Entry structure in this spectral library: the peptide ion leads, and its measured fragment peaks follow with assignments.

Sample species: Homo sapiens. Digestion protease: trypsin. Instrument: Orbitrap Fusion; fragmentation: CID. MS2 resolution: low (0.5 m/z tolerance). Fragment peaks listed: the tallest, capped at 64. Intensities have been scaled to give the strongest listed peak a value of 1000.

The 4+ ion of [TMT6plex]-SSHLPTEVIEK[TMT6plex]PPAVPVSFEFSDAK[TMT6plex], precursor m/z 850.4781
365.14/72
376.27/292 y1 or a2
377.32/78
447.39/328 y2
448.29/93 y2 isotope
491.34/111 b7^2+
541.12/77
560.60/267
561.44/65
562.35/383 y3
598.03/88
649.41/470 y4
654.41/74 b4
660.62/76
661.90/74 b10^2+
678.42/150 y10^2+
682.33/158 b15^3+
715.93/65
747.72/111 b17^3+
770.59/80
776.49/75
778.33/66
796.48/423 y5
797.40/109 y5 isotope
819.51/187
820.90/65
824.15/243
825.74/94 b19^3+
828.87/79
831.97/83
833.64/79
834.88/85
839.80/76
840.46/727 b11^2+
841.11/733
860.55/333 y14^2+
868.47/350
869.33/110
894.55/140
905.62/70
908.28/66
909.35/84
917.54/574 b21^3+
924.57/171
925.53/164 y6
937.15/76
940.70/243
946.76/440 b22^3+
972.99/70 b14^2+
978.97/101
984.96/965 b23^3+
985.69/169
986.63/73
1000.72/68
1008.78/1000 b24^3+
1022.78/737 b15^2+
1023.60/156
1072.52/79 y7
1120.86/172 b17^2+
1159.94/137
1237.86/68 b19^2+
1302.32/118 b20^2+
1303.25/68
1355.70/85 y10
Estimated probability: 99%